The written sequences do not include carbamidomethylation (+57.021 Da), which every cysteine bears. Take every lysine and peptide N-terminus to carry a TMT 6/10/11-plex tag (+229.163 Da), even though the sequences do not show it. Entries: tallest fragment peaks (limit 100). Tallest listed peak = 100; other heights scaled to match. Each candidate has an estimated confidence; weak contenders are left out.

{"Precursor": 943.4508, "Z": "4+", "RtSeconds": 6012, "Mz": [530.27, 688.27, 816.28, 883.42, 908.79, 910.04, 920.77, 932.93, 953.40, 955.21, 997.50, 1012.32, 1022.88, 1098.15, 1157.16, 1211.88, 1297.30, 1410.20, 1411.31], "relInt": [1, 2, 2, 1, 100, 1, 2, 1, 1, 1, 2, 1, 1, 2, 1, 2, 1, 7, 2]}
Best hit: EAEEQHPEAVNWEDRPSTPTILGYEVMEER
Certainty: 0.60
Other contenders: something else (confidence 0.40)
Measured neutral mass: 3769.774 Da
Peak labels: 688.27 -> b4, 816.28 -> b5, 920.77 -> b22 3+, 953.40 -> b6, 1012.32 -> y8

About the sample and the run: Sample origin: Mus musculus. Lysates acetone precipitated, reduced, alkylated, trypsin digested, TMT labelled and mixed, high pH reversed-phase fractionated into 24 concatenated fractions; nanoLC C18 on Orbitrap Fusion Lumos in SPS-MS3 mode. Peptides were produced with trypsin as the protease. Fragmentation by CID. The fragment scans are low resolution (about ±0.5 m/z).